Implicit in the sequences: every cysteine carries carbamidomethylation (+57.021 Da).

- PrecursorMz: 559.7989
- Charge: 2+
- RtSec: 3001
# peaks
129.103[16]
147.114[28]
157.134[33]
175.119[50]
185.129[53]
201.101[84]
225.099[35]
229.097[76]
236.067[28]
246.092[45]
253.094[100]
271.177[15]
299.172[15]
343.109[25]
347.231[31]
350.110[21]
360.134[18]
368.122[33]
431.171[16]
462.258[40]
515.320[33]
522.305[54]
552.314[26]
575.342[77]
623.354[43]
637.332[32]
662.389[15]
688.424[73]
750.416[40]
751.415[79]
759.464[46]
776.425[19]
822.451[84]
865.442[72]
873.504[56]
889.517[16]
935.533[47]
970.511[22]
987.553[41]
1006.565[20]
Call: MNNALLDSIK, probability 99%
PTMs: none
Formula: C47H83N13O16S
Calculated mass: 1117.5801 Da
Mass error: +2.8 ppm
Share of listed intensity explained: 32%
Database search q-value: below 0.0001
Organism: Brucella abortus
Order not shown by the fragments: S8-I9
Marked peaks: 129.103: y1-H2O, 147.114: y1, 246.092: b2, 299.172: NAL internal, 343.109: b3-NH3, 347.231: y3, 360.134: b3, 431.171: b4, 462.258: y4, 575.342: y5, 688.424: y6, 759.464: y7, 873.504: y8, 987.553: y9

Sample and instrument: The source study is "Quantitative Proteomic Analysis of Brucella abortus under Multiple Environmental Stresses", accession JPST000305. organism=Brucella abortus. Sample details: strain: 104-M; material: cells. The proteins underwent trypsin digestion. Measured on Q Exactive.